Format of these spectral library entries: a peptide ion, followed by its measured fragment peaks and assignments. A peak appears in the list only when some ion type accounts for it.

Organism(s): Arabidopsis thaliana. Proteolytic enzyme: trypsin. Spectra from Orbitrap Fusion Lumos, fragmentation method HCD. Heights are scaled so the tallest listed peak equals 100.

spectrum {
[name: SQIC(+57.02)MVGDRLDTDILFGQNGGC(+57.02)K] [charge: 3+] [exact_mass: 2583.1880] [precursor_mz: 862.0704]
#;mass/charge;Relative intensity [%];ion
1;157.097;13;int. VG
2;216.098;100;b2+
3;272.125;12;int. VGD
4;274.121;12;int. IC(+57.02)
5;307.144;12;y2+
6;329.183;15;b3+
7;421.187;23;y4+
8;703.286;10;y7-NH3+
9;720.312;61;y7+
10;867.380;57;y8+
11;933.446;18;y17++
12;980.463;28;y9+
13;982.980;11;y18++
14;1048.494;14;y19++
15;1093.547;10;y10+
16;1128.514;26;y20++
17;1185.056;19;y21++
18;1491.655;19;b13+
}
Conf.: secure